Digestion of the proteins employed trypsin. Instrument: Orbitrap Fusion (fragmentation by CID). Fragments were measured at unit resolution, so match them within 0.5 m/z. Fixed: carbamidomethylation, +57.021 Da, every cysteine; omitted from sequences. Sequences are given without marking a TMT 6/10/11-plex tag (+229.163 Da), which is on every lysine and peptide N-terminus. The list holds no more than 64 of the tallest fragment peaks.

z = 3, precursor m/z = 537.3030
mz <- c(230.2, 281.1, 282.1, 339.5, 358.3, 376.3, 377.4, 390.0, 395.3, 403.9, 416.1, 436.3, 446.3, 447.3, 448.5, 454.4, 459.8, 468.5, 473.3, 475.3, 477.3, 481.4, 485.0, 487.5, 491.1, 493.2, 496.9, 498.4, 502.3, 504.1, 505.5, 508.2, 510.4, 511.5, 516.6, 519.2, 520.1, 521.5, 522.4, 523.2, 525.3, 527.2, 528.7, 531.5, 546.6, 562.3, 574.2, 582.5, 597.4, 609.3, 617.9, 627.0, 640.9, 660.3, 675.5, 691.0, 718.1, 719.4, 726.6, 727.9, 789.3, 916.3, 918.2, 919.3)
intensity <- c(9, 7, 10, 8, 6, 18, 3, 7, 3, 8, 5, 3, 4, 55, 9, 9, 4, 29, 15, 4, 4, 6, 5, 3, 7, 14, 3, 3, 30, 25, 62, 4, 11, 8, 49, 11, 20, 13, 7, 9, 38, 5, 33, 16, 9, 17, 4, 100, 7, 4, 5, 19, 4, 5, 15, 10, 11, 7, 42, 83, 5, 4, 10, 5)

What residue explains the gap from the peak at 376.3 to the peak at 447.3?
gap=71.0; residue=alanine (A); residue mass=71.0

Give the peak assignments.
y1 = 376.3, y2 = 447.3, y3 = 562.3, y4 = 675.5, y8++ = 627.0, b2 = 521.5, b3++ = 339.5, b4++ = 403.9, b5++ = 468.5, b7++ = 582.5, p-H2O+++ = 531.5, y1 isotope = 377.4, y2 isotope = 448.5

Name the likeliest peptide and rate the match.
1) QYREELDAK 0.99

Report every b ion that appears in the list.
b2, b3, b4, b5 and b7.

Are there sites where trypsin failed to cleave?
No cut occurred after R3, so the count is 1.